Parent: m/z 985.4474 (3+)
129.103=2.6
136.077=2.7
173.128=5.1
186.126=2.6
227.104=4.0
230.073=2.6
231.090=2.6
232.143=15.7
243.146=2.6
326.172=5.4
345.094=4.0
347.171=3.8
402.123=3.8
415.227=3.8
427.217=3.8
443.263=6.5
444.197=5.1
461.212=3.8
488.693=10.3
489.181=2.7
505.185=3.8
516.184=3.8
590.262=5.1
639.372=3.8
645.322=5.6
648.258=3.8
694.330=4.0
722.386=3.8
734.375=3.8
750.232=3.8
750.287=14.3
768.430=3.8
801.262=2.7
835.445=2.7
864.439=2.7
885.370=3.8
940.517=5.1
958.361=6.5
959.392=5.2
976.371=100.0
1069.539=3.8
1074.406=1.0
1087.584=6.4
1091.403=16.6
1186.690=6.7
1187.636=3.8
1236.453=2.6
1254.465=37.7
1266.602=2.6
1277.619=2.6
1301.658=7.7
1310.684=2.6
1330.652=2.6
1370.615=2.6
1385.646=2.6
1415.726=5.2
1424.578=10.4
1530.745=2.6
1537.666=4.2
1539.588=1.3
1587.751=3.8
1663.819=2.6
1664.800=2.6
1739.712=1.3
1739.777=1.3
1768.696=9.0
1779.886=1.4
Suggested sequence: SIGGKPVETAFVDNDGIYDPEC[Carbamidomethyl]ENDGR
How sure: 75%
Also possible: SLGGKPVETAFVDNDGIYDPEC[Carbamidomethyl]ENDGR (confidence 10%); SIGGKPVETAFVDNDGLYDPEC[Carbamidomethyl]ENDGR (confidence 10%)
Measured neutral mass: 2953.320 Da
Peaks accounted for (first sequence): 976.371 is y8; 1254.465 is y10; 1091.403 is y9; 232.143 is y2; 750.287 is y6; 1424.578 is y12; 488.693 is y8^2; 1768.696 is y15; 1301.658 is b13; 443.263 is b5; 958.361 is y8-18; 1087.584 is b11; 645.322 is int(PVETAF); 326.172 is int(PVE); 1415.726 is b14; 940.517 is b10; 173.128 is a2; 590.262 is y5; 227.104 is int(PE); 347.171 is y3; 427.217 is int(PVET); 461.212 is y4; 639.372 is b7; 768.430 is b8; 1587.751 is b16; 136.077 is imm. Y; 1236.453 is y10-18; 186.126 is int(GK); 243.146 is int(GGK); 1530.745 is b15; 1539.588 is y13

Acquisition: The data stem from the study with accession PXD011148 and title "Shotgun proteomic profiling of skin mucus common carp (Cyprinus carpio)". The sample was prepared from Cyprinus carpio. Digest: trypsin. Measured on TripleTOF 5600.